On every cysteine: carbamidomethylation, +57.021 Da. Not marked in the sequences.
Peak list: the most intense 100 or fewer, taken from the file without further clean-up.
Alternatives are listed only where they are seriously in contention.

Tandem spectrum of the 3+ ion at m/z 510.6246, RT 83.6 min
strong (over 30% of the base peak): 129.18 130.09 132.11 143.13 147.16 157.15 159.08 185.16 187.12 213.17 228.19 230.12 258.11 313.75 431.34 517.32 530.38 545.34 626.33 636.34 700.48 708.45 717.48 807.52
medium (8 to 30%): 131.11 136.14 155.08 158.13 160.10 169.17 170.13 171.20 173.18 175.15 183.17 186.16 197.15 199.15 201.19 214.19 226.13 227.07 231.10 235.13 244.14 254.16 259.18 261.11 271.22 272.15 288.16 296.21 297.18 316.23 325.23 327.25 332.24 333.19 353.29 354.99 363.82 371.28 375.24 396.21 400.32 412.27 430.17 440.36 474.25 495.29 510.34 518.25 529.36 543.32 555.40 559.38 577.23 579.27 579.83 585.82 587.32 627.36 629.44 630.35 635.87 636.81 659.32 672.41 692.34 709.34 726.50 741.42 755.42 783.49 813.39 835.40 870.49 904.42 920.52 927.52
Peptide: VGAVFSVSGPVVVANK
Conf.: high
Elemental formula: C70H116N18O20 | Mass error: -6.1 ppm | Matched intensity: 24% | Backbone bonds with an ion: 13 of 15 | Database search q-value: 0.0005 | Precursor neutral mass: 1528.852 Da
Explained peaks: y1+ 147.16 | y2+ 261.11 | y3+ 332.24 | y4+ 431.34 | y5+ 530.38 | y6+ 629.44 | y7+ 726.50 | y8+ 783.49 | y9+ 870.49 | b2+ 157.15 | b3+ 228.19 | b4+ 327.25 | b5+ 474.25 | y2-NH3+ 244.14 | y7-H2O+ 708.45 | b6-H2O+ 543.32 | a2+ or y1-H2O+ 129.18 | y6+ M+1 630.35 | y7-H2O+ M+1 709.34

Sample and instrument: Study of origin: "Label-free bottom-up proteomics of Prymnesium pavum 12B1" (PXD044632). The sample analysed here came from Prymnesium parvum. Conditions of this sample: strain: 12B1; material: lyophilized cell pellet; extract: tryptic peptides (urea/SDS lysate). Proteins were subjected to digestion with trypsin. Spectra from Orbitrap Fusion, fragmentation method HCD. The fragment scans are low resolution (about ±0.5 m/z).